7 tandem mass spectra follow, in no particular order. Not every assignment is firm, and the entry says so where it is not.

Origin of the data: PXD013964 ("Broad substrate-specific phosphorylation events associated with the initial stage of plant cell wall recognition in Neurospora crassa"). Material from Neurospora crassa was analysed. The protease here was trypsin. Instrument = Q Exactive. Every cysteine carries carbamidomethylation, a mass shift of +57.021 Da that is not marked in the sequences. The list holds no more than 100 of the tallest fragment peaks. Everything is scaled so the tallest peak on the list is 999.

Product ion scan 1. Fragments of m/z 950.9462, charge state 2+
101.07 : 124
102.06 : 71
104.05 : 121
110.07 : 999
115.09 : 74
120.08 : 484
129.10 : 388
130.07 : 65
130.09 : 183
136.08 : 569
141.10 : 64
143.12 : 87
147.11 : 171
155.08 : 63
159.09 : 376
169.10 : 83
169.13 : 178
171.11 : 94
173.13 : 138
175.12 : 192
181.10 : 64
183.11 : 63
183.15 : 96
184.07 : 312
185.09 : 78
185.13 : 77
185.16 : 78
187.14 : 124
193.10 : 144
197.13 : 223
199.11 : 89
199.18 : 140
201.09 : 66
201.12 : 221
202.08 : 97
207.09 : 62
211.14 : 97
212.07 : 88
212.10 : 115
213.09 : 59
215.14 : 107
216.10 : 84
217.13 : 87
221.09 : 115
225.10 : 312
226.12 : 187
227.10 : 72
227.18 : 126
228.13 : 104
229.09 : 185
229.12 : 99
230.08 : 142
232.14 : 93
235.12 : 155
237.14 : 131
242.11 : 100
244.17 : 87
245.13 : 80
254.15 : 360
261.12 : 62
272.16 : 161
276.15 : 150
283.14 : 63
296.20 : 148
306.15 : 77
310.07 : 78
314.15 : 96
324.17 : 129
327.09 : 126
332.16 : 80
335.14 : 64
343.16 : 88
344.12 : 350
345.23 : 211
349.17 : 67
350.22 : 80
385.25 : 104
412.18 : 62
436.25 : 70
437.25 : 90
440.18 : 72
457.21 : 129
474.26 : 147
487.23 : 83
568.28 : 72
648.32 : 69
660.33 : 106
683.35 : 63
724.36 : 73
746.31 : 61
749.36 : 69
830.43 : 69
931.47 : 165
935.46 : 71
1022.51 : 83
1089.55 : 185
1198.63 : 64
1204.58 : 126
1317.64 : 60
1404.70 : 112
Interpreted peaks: no assignments
Best hit: unknown

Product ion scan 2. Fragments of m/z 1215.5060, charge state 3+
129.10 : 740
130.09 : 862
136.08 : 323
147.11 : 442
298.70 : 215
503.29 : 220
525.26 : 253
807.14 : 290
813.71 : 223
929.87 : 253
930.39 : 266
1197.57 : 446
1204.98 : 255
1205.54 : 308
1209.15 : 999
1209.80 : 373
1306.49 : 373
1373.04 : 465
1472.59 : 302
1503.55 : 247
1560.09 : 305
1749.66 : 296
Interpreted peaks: no assignments
Best hit: no confident match

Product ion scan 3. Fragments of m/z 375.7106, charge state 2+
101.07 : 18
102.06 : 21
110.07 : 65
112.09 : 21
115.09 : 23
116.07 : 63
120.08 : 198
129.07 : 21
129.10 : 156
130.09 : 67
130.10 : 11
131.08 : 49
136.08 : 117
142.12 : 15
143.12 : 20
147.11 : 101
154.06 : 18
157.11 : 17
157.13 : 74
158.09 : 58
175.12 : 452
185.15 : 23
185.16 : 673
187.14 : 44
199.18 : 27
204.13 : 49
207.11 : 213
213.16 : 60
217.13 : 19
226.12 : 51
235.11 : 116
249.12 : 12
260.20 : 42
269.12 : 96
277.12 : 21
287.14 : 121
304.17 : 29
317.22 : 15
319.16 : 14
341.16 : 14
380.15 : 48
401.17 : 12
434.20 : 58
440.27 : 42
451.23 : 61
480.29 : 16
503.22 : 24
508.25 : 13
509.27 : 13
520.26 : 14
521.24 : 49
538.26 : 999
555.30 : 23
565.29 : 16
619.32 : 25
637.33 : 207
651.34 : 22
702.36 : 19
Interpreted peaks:
m/z 129.10: y_1-18
m/z 136.08: Imm-Y
m/z 147.11: y_1
m/z 130.09: y_1-17
m/z 434.20: b_4
m/z 260.20: y_2
m/z 154.06: b_2-18
m/z 480.29: y_4
m/z 317.22: y_3
Best hit: NGVYGLK 0.65; alternatively none of these 0.35

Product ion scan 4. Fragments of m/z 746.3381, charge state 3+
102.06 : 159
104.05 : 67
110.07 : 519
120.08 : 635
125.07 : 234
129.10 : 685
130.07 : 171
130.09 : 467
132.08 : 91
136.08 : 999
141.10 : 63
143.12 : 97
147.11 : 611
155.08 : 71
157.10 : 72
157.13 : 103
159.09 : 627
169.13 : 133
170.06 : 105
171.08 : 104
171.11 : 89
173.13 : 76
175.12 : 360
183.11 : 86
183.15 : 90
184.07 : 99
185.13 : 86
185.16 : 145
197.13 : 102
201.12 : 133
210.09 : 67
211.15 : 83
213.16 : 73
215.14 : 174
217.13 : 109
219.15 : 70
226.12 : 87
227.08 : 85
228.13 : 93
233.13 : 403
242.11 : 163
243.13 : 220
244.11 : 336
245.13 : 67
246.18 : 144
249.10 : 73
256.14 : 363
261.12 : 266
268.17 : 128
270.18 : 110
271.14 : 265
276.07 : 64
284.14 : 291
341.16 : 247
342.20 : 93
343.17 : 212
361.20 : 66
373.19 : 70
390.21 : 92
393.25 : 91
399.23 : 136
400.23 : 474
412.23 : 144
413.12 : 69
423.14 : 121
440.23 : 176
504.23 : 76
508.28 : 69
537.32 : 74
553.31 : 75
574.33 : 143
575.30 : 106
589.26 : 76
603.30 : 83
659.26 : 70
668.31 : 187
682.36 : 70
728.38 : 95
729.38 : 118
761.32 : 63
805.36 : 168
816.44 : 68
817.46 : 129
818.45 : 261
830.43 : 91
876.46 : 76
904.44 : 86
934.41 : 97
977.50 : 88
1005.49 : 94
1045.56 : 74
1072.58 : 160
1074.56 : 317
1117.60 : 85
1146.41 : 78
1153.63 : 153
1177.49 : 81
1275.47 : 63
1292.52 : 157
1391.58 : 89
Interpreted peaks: no assignments
Best hit: unknown

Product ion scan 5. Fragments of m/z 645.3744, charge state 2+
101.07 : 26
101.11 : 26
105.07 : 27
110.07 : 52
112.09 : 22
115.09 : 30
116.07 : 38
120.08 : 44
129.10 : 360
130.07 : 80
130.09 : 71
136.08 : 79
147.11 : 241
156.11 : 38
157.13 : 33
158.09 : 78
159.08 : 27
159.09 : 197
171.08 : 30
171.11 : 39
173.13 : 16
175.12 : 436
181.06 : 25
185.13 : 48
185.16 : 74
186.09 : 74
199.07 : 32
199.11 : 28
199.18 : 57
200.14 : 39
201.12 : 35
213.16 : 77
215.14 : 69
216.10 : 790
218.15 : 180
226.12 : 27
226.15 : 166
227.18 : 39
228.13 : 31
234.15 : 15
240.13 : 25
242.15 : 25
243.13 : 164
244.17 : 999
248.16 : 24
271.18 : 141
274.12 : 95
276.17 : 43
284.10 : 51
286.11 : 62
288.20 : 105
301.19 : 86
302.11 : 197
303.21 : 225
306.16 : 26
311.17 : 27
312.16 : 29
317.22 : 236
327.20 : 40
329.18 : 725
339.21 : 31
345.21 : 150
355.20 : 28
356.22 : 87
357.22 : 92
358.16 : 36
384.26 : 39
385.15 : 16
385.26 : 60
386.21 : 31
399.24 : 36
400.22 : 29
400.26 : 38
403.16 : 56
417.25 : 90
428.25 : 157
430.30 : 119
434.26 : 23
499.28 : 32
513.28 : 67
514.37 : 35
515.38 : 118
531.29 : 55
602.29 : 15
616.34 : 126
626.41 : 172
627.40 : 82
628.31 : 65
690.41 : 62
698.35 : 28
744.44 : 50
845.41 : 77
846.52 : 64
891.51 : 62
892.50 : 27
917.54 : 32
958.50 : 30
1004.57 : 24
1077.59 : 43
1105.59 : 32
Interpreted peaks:
m/z 175.12: y_1
m/z 303.21: y_2
m/z 159.09: Imm-W
m/z 616.34: y_5
m/z 158.09: y_1-17
m/z 213.16: b_2
m/z 185.16: a_2
m/z 891.51: y_7
m/z 744.44: y_6
m/z 120.08: Imm-F
m/z 1077.59: y_8
m/z 399.24: b_3
m/z 101.11: Imm-K
m/z 112.09: Imm-R-17
Best hit: IVWFKPTDKR 0.70; alternatively none of these 0.30

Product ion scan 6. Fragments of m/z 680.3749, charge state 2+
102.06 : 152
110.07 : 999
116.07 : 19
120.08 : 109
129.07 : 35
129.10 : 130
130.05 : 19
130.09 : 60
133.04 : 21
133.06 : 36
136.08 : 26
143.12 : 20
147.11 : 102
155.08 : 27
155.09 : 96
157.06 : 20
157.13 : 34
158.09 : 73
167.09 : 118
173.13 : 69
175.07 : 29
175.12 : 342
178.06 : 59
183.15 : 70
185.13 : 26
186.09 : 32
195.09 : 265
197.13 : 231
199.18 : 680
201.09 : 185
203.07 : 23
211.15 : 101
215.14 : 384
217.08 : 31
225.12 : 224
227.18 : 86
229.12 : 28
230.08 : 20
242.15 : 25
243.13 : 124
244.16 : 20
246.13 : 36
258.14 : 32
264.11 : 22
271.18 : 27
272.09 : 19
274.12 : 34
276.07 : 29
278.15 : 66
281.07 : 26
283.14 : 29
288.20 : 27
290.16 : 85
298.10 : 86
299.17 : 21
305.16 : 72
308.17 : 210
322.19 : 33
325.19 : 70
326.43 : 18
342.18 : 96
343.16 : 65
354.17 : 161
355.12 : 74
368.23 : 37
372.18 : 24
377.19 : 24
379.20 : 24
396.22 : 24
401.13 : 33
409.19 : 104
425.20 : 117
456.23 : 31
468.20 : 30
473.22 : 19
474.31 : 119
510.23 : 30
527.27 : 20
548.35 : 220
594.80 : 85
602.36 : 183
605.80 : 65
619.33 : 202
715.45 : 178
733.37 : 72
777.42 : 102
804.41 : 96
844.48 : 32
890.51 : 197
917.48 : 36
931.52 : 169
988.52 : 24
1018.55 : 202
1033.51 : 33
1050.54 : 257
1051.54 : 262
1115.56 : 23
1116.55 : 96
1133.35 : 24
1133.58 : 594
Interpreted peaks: no assignments
Best hit: unidentified

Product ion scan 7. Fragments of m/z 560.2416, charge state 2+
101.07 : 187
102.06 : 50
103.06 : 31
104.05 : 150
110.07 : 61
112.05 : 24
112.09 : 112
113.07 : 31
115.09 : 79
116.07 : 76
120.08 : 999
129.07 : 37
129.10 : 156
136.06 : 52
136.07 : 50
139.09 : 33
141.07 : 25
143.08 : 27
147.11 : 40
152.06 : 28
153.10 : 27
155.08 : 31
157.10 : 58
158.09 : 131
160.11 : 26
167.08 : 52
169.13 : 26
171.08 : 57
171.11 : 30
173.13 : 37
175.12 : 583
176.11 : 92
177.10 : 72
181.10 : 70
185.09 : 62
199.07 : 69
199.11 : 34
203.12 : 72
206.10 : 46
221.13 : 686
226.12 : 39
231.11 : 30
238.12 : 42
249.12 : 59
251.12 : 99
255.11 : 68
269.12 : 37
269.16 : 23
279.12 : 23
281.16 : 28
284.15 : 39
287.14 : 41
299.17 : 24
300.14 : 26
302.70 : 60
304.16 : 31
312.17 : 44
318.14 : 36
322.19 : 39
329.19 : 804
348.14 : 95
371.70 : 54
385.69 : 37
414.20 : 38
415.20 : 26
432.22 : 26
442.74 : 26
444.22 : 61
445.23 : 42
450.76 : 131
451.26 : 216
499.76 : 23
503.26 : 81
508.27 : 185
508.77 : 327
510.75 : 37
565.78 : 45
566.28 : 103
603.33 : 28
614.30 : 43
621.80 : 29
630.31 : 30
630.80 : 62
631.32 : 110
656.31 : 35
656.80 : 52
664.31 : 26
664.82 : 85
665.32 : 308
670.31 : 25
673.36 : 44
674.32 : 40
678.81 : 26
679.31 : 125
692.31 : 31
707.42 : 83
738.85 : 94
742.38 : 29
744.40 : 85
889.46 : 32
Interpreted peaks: no assignments
Best hit: no peptide assigned